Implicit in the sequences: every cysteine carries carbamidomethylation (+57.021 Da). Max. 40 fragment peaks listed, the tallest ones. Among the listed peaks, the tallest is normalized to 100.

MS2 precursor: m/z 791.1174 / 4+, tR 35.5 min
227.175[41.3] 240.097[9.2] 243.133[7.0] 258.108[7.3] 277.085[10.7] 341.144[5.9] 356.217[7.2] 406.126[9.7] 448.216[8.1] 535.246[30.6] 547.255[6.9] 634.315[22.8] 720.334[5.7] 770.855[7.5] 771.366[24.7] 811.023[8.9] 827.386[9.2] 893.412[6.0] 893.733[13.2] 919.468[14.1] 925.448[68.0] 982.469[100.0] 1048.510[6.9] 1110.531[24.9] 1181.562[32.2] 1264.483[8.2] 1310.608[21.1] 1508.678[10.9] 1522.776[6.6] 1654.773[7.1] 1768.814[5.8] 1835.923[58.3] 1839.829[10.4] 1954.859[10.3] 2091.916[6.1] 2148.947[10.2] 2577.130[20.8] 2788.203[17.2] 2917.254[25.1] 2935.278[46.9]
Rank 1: LLEQTFGSHGHDADLTEEAQGPGHVSSGER
Confidence in the match: 0.99
Elemental formula: C132H201N41O50
Calculated monoisotopic mass: 3160.4446 Da
Error: -1.3 ppm
Explained intensity: 79%
Bond coverage: 20 of 29
Source protein: Plasma membrane channel protein (SMACR_00943, A0A8S8ZTD7)
Protein positions: 658-687
Protein's organism: Sordaria macrospora
Explained peaks:
mz,ion
227.18,b2
240.10,EQ-18 internal
243.13,LE internal
258.11,EQ internal
356.22,b3
448.22,y4
535.25,y5
547.26,y11-17^2
634.32,y6
720.33,y14^2
770.86,y15^2
771.37,y7
827.39,y16^2
925.45,y9
982.47,y10
1110.53,y11
1181.56,y12
1310.61,y13
1508.68,b14
1768.81,y17
1839.83,y18
1954.86,y19
2091.92,y20
2148.95,y21
2577.13,y25
2788.20,y27-18
2917.25,y28-18
2935.28,y28

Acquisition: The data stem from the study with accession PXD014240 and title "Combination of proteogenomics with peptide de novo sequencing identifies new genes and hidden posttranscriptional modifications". Sample species: Sordaria macrospora. Experimental condition: strain: R19027 (wild type); genotype: wild type; genome: PRJNA391581; material: mycelium; time: 7 days; medium: BMM liquid medium; method: trypsin digestion, pH 8. Peptides were generated by digestion with trypsin.